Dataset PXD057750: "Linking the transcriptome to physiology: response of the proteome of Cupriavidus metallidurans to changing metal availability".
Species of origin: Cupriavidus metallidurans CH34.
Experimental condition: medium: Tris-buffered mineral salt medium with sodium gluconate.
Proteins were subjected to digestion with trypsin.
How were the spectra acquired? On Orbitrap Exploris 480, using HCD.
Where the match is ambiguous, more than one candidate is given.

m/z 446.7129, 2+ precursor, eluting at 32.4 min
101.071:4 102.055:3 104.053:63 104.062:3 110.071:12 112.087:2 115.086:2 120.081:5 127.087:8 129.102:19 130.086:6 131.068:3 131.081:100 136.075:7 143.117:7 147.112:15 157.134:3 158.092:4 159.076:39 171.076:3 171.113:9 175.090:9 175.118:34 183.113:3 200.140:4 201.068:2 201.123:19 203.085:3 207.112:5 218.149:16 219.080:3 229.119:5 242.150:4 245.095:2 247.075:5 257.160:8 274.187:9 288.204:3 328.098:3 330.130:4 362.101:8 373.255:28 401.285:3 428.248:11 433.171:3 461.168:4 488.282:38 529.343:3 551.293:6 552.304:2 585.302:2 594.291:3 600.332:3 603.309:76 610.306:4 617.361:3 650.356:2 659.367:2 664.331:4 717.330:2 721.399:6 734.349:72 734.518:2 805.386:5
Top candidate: SAMDDVVR, firm
Modifications: none; Molecular formula: C35H61N11O14S; Calculated monoisotopic mass: 891.4120 Da; Precursor error: -0.9 ppm; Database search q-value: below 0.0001; Precursor neutral mass: 891.411 Da; Residues the ladder does not order: none
Fragment matches: 131.081 (a2), 603.309 (y5), 734.349 (y6), 104.053 (imm. M), 159.076 (b2), 488.282 (y4), 175.118 (y1), 373.255 (y3), 274.187 (y2), 175.090 (int. AM-CO), 362.101 (int. MDD), 257.160 (y2-NH3), 805.386 (y7), 247.075 (int. MD), 330.130 (int. DDV), 461.168 (int. MDDV), 158.092 (y1-NH3), 219.080 (int. MD-CO), 203.085 (int. AM), 112.087 (imm. R-NH3), 585.302 (y5-H2O)
Looks chimeric with: VAAVYGGVR/2 at m/z 446.26, with 171.113 (b2), 242.150 (b3), 551.293 (y5), 650.356 (y6), 721.399 (y7)